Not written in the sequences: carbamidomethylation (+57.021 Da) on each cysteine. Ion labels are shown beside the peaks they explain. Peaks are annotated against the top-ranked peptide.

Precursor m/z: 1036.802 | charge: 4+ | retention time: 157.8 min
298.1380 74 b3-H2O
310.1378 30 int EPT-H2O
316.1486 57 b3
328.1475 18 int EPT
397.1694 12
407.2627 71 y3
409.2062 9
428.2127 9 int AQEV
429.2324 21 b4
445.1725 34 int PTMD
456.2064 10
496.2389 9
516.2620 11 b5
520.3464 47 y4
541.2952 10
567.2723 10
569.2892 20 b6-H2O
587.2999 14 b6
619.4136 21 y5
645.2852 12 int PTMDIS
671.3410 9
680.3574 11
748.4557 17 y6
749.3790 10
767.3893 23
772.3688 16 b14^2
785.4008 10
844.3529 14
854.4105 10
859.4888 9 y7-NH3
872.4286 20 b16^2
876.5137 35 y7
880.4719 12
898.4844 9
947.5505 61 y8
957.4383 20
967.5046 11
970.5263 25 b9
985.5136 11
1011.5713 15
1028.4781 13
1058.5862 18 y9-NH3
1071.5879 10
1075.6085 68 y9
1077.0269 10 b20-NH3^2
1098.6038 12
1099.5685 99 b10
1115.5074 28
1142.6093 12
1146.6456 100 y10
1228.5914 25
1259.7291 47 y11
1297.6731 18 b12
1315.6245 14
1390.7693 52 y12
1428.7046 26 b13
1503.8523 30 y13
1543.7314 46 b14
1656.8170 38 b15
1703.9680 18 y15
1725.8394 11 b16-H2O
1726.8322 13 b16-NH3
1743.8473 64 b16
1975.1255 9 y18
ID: DTVLSALNREPTMDISPETVGTLSLIMLAQAQEVIFLK
Est. probability: 0.99
Alternative assignments: nothing close
PTMs: none
Calculated mass: 4143.1847 Da
Bond coverage: 24 of 37
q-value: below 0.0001
Organism: Sparus aurata
Order taken from the database: D1-V3, L7-R9, P11-T12, P17-V20, G21-L23, S24-L25, F36-K38

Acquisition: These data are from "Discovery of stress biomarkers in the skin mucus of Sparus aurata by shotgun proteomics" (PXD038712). The sample was sourced from Sparus aurata. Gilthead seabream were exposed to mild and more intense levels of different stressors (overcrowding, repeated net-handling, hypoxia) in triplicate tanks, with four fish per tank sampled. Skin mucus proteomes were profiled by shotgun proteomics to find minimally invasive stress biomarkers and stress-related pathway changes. The sample: material: skin mucus; treatment: hypoxia. The digest was prepared with trypsin. The mass spectrometer was Q Exactive.